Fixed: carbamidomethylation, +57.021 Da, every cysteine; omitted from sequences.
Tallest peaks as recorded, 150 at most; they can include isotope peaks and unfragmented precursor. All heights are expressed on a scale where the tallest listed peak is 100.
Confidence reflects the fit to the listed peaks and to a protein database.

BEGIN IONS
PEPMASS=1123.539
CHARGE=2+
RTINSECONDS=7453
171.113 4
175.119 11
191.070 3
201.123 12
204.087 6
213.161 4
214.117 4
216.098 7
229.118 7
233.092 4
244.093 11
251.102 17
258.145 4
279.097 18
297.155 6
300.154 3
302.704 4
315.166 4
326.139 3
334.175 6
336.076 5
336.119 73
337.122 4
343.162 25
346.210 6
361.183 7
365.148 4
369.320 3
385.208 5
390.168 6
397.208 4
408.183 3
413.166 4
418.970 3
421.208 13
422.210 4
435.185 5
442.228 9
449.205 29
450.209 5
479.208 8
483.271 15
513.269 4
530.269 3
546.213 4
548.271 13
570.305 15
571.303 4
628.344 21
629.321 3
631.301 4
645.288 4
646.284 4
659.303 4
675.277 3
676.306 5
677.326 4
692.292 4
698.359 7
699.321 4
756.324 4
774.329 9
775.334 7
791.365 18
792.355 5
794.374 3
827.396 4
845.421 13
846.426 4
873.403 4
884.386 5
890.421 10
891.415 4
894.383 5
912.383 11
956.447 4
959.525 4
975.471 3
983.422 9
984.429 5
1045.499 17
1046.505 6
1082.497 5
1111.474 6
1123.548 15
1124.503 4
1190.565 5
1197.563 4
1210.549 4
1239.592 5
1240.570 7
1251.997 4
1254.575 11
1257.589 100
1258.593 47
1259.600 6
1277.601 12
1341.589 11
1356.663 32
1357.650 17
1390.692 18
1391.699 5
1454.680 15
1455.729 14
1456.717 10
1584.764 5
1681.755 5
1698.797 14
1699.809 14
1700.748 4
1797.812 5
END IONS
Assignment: DYGLVNEVVPDAEFQSHAQK
Certainty: secure, 99%
Next best: none
PTMs: none
Theoretical neutral mass: 2245.0651 Da
Explained intensity: 66%
Bond coverage: 14 of 19
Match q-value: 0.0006
Species: Caenorhabditis elegans
Observed mass: 2245.063 Da
Peak identities:
171.113	int(GL)
201.123	int(EV-CO)
213.161	int(LV)
214.117	int(VN)
216.098	int(QS)
229.118	int(EV)
244.093	int(NE)
251.102	a2
258.145	y2-NH3
279.097	b2
334.175	int(YGL)
336.119	b3
337.122	b3 isotope
343.162	int(VNE)
346.210	y3
413.166	int(PDAE)
421.208	a4
422.210	a4 isotope
442.228	int(VNEV)
449.205	b4
450.209	b4 isotope
483.271	y4
530.269	b5-H2O
548.271	b5
570.305	y5
571.303	y5 isotope
645.288	b6-NH3
698.359	y6
774.329	b7-NH3
775.334	b7-NH3 isotope
791.365	b7
845.421	y7
846.426	y7 isotope
873.403	b8-NH3
890.421	b8
956.447	y8-H2O
975.471	y18-H2O^2
1045.499	y9
1046.505	y9 isotope
1123.548	precursor^2
1239.592	y11-H2O
1240.570	y11-NH3
1257.589	y11
1258.593	y11 isotope
1259.600	y11 2nd isotope
1356.663	y12
1455.729	y13
1584.764	y14
1681.755	y15-NH3
1698.797	y15
1699.809	y15 isotope

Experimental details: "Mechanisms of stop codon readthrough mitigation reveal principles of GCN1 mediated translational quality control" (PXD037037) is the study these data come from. Species in the dataset: Caenorhabditis elegans and Homo sapiens. The protease used was trypsin. Spectra from Q Exactive HF, fragmentation method HCD.